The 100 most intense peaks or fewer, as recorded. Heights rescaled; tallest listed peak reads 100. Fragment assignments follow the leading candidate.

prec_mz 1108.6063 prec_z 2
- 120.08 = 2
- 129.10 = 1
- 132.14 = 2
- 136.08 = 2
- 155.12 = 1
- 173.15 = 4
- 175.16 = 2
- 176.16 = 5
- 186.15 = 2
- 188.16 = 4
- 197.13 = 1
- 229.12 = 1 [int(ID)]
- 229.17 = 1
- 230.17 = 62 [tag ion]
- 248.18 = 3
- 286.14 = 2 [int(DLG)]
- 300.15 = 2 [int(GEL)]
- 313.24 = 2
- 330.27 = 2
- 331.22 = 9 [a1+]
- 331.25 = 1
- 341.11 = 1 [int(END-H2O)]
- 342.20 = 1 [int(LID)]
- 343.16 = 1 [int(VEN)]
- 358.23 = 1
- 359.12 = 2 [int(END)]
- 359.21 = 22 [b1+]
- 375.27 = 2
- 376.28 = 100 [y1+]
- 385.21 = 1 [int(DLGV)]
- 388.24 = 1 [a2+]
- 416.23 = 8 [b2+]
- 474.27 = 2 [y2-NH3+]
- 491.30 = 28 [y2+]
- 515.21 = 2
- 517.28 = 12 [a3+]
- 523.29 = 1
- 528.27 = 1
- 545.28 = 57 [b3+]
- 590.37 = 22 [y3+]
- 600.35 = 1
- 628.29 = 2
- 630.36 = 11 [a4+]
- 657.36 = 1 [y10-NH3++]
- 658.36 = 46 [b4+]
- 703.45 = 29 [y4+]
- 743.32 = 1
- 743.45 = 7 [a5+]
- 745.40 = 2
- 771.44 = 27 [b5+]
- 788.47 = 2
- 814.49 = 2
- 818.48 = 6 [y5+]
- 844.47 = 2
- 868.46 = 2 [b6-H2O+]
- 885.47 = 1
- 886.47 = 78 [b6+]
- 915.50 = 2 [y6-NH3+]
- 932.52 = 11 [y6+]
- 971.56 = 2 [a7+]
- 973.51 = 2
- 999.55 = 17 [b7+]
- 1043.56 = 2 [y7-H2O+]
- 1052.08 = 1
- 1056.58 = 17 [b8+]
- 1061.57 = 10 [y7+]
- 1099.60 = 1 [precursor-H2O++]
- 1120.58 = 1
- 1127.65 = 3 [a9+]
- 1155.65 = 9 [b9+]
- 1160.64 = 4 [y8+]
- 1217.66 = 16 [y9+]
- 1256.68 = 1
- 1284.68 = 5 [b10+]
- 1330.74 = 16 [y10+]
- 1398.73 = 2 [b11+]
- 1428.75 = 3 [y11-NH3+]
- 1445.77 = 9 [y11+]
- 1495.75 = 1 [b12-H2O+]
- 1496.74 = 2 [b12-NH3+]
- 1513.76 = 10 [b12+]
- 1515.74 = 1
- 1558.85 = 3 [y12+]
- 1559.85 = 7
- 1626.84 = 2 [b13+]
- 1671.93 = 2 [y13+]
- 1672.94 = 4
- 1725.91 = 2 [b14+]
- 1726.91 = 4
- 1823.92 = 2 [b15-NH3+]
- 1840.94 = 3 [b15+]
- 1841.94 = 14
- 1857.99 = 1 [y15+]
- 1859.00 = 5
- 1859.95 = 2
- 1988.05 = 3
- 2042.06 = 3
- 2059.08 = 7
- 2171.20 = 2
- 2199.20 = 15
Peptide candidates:
1. [TMT6plex]-EGELIDLGVENDIVDK[TMT6plex]	0.99
Theoretical neutral mass: 2215.1989 Da
Mass error: -0.4 ppm
Matched intensity: 85%
Bond coverage: 15 of 15
Measured neutral mass: 2215.198 Da

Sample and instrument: Source organism: Staphylococcus aureus. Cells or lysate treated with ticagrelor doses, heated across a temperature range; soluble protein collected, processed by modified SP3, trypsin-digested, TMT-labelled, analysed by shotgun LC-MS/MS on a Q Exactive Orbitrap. Recorded for this sample: tmt mix: ticagrelor doses and temperatures (2D thermal proteome profiling). Proteolysis: trypsin. Analysis was carried out on Q Exactive.